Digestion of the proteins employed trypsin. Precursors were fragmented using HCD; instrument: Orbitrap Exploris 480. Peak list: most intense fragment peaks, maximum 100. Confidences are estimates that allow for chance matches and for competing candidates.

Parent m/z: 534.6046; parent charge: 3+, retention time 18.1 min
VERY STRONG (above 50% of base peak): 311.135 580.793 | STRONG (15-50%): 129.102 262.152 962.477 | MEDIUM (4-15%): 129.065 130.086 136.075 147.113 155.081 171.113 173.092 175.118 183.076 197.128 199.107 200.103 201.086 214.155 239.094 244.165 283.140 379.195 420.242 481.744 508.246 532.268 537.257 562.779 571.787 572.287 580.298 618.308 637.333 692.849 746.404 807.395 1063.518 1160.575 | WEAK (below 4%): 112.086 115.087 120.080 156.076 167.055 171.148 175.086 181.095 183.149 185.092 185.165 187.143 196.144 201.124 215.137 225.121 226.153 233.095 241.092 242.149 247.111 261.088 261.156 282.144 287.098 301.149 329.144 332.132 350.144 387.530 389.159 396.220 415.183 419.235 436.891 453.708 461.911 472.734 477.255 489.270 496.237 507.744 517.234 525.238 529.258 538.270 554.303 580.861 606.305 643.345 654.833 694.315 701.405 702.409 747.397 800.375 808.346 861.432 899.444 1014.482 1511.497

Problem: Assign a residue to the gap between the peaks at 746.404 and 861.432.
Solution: With a residue mass of 115.027, asparagine (N) with deamidation matches the gap of 115.028.

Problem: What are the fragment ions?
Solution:
- y1 +K, 147.113
- y4 +QVD, 489.270
- y5 +E, 618.308
- y6 +K, 746.404
- y7 +N[+0.9840], 861.432
- y8 +T, 962.477
- y8^2, 481.744
- y9 +T, 1063.518
- y9^2, 532.268
- y10 +P, 1160.575
- y10^2, 580.793
- y11^2 +I, 637.333
- b2 +EA, 201.086
- b3 +Q, 329.144
- y1-H2O, 129.102
- y1-NH3, 130.086
- y8-H2O^2, 472.734
- y10-H2O^2, 571.787
- y10-NH3^2, 572.287
- y12-NH3^2, 692.849
- b2-H2O, 183.076
- b3-H2O, 311.135
- a2, 173.092
- a3, 301.149
- int. PT-CO, 171.113
- int. PT, 199.107
- int. AQ, 200.103
- int. QI-CO, 214.155
- int. QI, 242.149
- int. PTTN[+0.9840], 415.183

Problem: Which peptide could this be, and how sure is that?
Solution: EAQIPTTN[+0.9840]KEQVDK
Chance of being right: 0.99

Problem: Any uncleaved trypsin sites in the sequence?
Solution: Yes: after K9 (1 in all).